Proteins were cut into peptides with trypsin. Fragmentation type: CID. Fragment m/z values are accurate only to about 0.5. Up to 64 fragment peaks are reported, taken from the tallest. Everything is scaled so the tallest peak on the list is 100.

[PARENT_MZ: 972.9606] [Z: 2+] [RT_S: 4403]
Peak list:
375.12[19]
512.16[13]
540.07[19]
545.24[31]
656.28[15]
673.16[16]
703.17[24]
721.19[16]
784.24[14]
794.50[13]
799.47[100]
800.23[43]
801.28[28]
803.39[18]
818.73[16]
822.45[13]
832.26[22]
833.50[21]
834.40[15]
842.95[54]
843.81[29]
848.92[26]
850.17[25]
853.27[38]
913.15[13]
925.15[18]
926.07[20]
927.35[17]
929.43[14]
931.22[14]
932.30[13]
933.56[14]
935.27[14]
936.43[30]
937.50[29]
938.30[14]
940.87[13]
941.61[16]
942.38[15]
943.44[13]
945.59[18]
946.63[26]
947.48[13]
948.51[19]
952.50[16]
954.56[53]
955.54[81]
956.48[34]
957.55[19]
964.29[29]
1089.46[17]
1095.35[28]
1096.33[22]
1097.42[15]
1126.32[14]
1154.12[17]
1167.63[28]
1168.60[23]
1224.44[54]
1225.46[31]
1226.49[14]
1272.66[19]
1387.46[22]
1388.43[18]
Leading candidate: EMSPLYEMYQQGIDLK
Estimated confidence: 98%
Monoisotopic mass: 1943.9009 Da; Backbone bonds with an ion: 10 of 15
Labelled peaks: {"y3": 375.12, "b5-H2O": 540.07, "y5": 545.24, "y6": 673.16, "b6-H2O": 703.17, "b6": 721.19, "y7-NH3": 784.24, "y13^2+": 799.47, "y7": 801.28, "b7-H2O": 832.26, "y14^2+": 842.95, "b7": 850.17, "y8": 964.29, "y9": 1095.35, "y9 isotope": 1096.33, "b9-H2O": 1126.32, "y10": 1224.44, "y10 isotope": 1225.46, "y11": 1387.46, "y11 isotope": 1388.43}